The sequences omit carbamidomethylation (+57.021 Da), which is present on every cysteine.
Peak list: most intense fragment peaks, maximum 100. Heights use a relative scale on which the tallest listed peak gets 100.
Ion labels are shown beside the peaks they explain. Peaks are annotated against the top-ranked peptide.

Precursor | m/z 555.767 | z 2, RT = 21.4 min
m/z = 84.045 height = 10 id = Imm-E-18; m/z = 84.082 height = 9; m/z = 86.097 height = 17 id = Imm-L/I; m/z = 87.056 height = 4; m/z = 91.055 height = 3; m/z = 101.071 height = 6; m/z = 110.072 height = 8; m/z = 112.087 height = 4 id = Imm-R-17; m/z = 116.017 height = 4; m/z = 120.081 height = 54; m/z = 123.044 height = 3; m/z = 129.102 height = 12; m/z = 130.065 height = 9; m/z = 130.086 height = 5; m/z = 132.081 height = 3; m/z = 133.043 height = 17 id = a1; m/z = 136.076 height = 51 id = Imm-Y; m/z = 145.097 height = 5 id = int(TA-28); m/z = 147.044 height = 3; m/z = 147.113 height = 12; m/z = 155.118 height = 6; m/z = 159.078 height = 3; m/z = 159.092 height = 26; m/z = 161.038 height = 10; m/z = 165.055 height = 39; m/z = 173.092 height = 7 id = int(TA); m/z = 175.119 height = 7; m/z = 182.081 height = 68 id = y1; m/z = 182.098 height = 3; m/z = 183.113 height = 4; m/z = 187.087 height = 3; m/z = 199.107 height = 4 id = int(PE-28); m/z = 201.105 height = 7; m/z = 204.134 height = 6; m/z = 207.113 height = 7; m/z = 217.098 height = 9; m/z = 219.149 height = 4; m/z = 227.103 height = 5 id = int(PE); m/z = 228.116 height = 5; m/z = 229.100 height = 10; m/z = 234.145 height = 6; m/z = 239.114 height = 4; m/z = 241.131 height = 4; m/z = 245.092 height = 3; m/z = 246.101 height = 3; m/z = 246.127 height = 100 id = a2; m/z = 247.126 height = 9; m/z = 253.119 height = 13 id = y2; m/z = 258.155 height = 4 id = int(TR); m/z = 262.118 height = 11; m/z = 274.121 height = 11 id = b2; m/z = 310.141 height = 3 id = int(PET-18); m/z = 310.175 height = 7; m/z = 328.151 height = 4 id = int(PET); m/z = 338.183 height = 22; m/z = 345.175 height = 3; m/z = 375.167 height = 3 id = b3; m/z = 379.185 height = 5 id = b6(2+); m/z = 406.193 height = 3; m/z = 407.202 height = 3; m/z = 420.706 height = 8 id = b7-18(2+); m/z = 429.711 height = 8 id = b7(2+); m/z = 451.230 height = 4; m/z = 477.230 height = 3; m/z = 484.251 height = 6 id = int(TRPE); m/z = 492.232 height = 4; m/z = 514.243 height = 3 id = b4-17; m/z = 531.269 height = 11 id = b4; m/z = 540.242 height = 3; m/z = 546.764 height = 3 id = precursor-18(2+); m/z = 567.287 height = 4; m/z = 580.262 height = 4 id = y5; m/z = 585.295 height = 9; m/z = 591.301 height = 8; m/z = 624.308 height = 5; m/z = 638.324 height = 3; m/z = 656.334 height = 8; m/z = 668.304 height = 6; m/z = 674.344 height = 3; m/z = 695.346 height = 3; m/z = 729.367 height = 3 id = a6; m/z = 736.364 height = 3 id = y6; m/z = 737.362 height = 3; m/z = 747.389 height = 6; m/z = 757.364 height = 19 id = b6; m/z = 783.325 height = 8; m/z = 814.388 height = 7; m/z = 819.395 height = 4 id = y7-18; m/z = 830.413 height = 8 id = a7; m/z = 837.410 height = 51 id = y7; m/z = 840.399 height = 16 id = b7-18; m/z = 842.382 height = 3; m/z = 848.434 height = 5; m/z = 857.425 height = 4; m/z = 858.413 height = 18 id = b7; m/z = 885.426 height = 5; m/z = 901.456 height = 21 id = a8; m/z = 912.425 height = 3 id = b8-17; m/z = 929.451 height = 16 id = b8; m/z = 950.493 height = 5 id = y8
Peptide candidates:
1. CITRPETAY [99%]
Modifications: only the fixed ones
Molecular formula: C47H75N13O16S
Calculated mass: 1109.5175 Da
Backbone bonds with an ion: 7 of 8
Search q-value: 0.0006
Neutral mass: 1109.519 Da
Peptide ends: one end was not made by the enzyme
Order not shown by the fragments: P5-E6

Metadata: Cleaved with trypsin. Method used for fragmentation: HCD.